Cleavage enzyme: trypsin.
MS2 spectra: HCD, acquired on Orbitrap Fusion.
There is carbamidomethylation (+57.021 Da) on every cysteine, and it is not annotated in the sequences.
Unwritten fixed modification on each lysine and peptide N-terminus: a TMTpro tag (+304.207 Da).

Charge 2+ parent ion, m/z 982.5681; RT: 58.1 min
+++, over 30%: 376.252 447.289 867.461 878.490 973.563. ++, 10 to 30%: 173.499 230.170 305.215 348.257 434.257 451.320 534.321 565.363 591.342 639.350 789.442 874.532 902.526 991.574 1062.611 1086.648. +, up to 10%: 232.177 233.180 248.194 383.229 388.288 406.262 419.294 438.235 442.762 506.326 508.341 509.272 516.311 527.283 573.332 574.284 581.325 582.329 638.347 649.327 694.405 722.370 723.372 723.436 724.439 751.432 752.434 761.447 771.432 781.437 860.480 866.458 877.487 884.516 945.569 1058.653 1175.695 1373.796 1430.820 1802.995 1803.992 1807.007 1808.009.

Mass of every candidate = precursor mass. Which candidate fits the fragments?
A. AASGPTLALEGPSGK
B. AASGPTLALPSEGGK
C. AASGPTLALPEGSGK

Best fit: B
b and y ions matched: 16 for A, 19 for B and 17 for C.

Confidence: 99%
Annotated peaks: 305.215 = tag ion, 348.257 = a1, 376.252 = b1, 383.229 = int(PTLA), 419.294 = a2, 447.289 = b2, 451.320 = y1, 506.326 = a3, 508.341 = y2, 516.311 = b3-H2O, 534.321 = b3, 565.363 = y3, 573.332 = b4-H2O, 591.342 = b4, 694.405 = y4, 761.447 = a6, 771.432 = b6-H2O, 781.437 = y5, 789.442 = b6, 860.480 = y6-H2O, 874.532 = a7, 878.490 = y6, 884.516 = b7-H2O, 902.526 = b7, 945.569 = a8, 973.563 = b8, 991.574 = y7, 1058.653 = a9, 1062.611 = y8, 1086.648 = b9, 1175.695 = y9, 1373.796 = y11, 1430.820 = y12